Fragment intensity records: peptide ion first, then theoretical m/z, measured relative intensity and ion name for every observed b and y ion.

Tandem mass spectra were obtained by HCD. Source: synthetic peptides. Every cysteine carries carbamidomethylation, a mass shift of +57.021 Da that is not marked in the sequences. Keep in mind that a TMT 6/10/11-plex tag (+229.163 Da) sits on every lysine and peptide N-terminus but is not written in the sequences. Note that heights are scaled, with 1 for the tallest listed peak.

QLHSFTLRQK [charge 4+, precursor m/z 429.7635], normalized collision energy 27
304.6895 | 0.220 <b(3)²⁺>
348.2055 | 0.100 <b(4)²⁺>
358.2288 | 0.150 <b(1)>
376.2757 | 0.060 <y(1)>
387.2634 | 0.020 <y(4)²⁺>
404.9065 | 0.030 <b(8)³⁺>
415.9137 | 0.080 <y(8)³⁺>
421.7397 | 0.020 <b(5)²⁺>
437.7872 | 0.140 <y(5)²⁺>
447.5927 | 0.050 <b(9)³⁺>
471.3128 | 0.330 <b(2)>
472.2636 | 0.020 <b(6)²⁺>
504.3343 | 0.040 <y(2)>
511.3214 | 0.300 <y(6)²⁺>
554.8375 | 1.000 <y(7)²⁺>
608.3718 | 0.020 <b(3)>
623.3669 | 0.070 <y(8)²⁺>

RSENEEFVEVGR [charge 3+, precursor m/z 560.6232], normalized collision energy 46
175.1190 | 0.690 <y(1)>
193.6393 | 0.140 <b(1)²⁺>
232.1404 | 0.250 <y(2)>
237.1553 | 0.060 <b(2)²⁺>
301.6766 | 0.210 <b(3)²⁺>
331.2088 | 0.680 <y(3)>
358.6981 | 0.170 <b(4)²⁺>
386.2713 | 0.070 <b(1)>
423.2194 | 0.440 <b(5)²⁺>
460.2514 | 0.520 <y(4)>
473.3033 | 0.050 <b(2)>
487.7407 | 1.000 <b(6)²⁺>
559.3198 | 0.480 <y(5)>
561.2749 | 0.450 <b(7)²⁺>
602.3459 | 0.080 <b(3)>
610.8091 | 0.090 <b(8)²⁺>
675.3304 | 0.050 <b(9)²⁺>
706.3882 | 0.410 <y(6)>
716.3889 | 0.120 <b(4)>
835.4308 | 0.160 <y(7)>
845.4315 | 0.160 <b(5)>
964.4734 | 0.060 <y(8)>
974.4741 | 0.320 <b(6)>
1078.5164 | 0.040 <y(9)>
1121.5425 | 0.110 <b(7)>
1207.5590 | 0.020 <y(10)>
1294.5909 | 0.040 <y(11)>

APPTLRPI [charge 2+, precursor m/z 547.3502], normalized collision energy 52
229.1547 | 0.470 <y(2)>
301.2073 | 1.000 <b(1)>
348.7238 | 0.020 <y(6)²⁺>
385.2558 | 0.080 <y(3)>
398.2601 | 0.190 <b(2)>
498.3398 | 0.060 <y(4)>
596.3605 | 0.160 <b(4)>
599.3875 | 0.070 <y(5)>
696.4403 | 0.090 <y(6)>
709.4446 | 0.020 <b(5)>
793.4930 | 0.100 <y(7)>

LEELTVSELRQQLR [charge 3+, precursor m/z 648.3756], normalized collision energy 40
175.1190 | 0.780 <y(1)>
288.2030 | 0.080 <y(2)>
343.2543 | 0.210 <b(1)>
350.7143 | 0.030 <y(5)²⁺>
407.2563 | 0.710 <y(6)²⁺>
416.2616 | 0.100 <y(3)>
471.7776 | 0.030 <y(7)²⁺>
472.2969 | 0.330 <b(2)>
515.2936 | 0.040 <y(8)²⁺>
544.3202 | 0.300 <y(4)>
564.8278 | 0.050 <y(9)²⁺>
601.3395 | 1.000 <b(3)>
615.3517 | 0.070 <y(10)²⁺>
671.8937 | 0.200 <y(11)²⁺>
700.4213 | 0.110 <y(5)>
714.4235 | 0.670 <b(4)>
736.4150 | 0.190 <y(12)²⁺>
764.4326 | 0.050 <b(11)²⁺>
800.9363 | 0.220 <y(13)²⁺>
813.5054 | 0.050 <y(6)>
815.4712 | 0.580 <b(5)>
828.4619 | 0.200 <b(12)²⁺>
885.0040 | 0.230 <b(13)²⁺>
914.5396 | 0.110 <b(6)>
942.5479 | 0.020 <y(7)>
1001.5717 | 0.090 <b(7)>
1029.5800 | 0.060 <y(8)>
1128.6484 | 0.030 <y(9)>
1130.6143 | 0.090 <b(8)>
1229.6960 | 0.030 <y(10)>
1243.6982 | 0.020 <b(9)>
1342.7802 | 0.020 <y(11)>
1399.7994 | 0.020 <b(10)>
1471.8228 | 0.020 <y(12)>

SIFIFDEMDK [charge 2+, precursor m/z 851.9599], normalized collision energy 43
317.2022 | 1.000 <b(1)>
376.2757 | 0.750 <y(1)>
430.2863 | 0.700 <b(2)>
491.3027 | 0.120 <y(2)>
577.3547 | 0.740 <b(3)>
622.3431 | 0.090 <y(3)>
690.4388 | 0.190 <b(4)>
751.3857 | 0.140 <y(4)>
837.5072 | 0.030 <b(5)>
866.4127 | 0.060 <y(5)>
952.5341 | 0.110 <b(6)>
1013.4811 | 0.070 <y(6)>
1081.5768 | 0.030 <b(7)>
1126.5652 | 0.020 <y(7)>
1273.6335 | 0.020 <y(8)>

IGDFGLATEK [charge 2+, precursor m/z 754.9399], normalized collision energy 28
343.2543 | 0.240 <b(1)>
376.2757 | 0.260 <y(1)>
400.2757 | 0.060 <b(2)>
505.3183 | 0.090 <y(2)>
515.3027 | 1.000 <b(3)>
606.3660 | 0.140 <y(3)>
662.3711 | 0.090 <b(4)>
677.4031 | 0.170 <y(4)>
719.3926 | 0.060 <b(5)>
790.4872 | 0.040 <y(5)>
832.4766 | 0.110 <b(6)>
847.5087 | 0.120 <y(6)>
903.5137 | 0.100 <b(7)>
994.5771 | 0.510 <y(7)>
1004.5614 | 0.040 <b(8)>
1109.6040 | 0.020 <y(8)>
1133.6040 | 0.080 <b(9)>
1166.6255 | 0.180 <y(9)>

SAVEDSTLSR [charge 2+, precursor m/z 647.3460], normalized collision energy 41
175.1190 | 0.560 <y(1)>
262.1510 | 0.090 <y(2)>
317.2022 | 0.260 <b(1)>
375.2350 | 0.050 <y(3)>
388.2393 | 0.330 <b(2)>
476.2827 | 0.050 <y(4)>
487.3078 | 0.330 <b(3)>
563.3148 | 1.000 <y(5)>
616.3503 | 0.250 <b(4)>
678.3417 | 0.140 <y(6)>
731.3773 | 0.580 <b(5)>
807.3843 | 0.080 <y(7)>
818.4093 | 0.230 <b(6)>
906.4527 | 0.070 <y(8)>
919.4570 | 0.200 <b(7)>
977.4898 | 0.110 <y(9)>
1032.5410 | 0.040 <b(8)>